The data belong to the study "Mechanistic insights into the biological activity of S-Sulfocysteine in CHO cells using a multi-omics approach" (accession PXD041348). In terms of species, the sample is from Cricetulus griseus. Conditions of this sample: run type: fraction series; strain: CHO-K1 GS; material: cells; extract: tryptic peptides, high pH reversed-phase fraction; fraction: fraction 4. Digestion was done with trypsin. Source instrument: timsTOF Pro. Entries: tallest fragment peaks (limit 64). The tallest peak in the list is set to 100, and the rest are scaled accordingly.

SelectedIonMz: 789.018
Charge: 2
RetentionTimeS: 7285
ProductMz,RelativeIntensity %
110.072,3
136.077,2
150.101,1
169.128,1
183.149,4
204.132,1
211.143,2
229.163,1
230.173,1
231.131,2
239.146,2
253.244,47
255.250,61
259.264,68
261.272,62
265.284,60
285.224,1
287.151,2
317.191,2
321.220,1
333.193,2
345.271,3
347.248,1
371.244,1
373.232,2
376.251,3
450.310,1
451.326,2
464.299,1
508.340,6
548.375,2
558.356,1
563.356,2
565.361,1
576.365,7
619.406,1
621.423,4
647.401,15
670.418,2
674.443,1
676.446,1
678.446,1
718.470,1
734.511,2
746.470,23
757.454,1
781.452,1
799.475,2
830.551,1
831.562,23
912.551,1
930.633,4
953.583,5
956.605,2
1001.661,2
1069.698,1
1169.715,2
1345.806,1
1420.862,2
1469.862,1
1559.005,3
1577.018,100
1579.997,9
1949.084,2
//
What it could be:
#1 (+304.21)-ATVAVPLIGK(+304.21) 99%
Modified residues: a TMTpro tag on the N-terminus and a TMTpro tag on K10 | Elemental formula: C61[13C]14H131N13[15N]4O18 | Backbone bonds with an ion: 8 of 9 | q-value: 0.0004 | Measured neutral mass: 1576.021 Da | Specificity: one end was not made by the enzyme
Fragment assignments: 376.251 = b1, 451.326 = y1, 508.340 = y2, 548.375 = a3, 558.356 = b3-H2O, 576.365 = b3, 619.406 = a4, 621.423 = y3, 647.401 = b4, 734.511 = y4, 746.470 = b5, 831.562 = y5, 930.633 = y6, 956.605 = b7, 1001.661 = y7, 1069.698 = b8, 1577.018 = precursor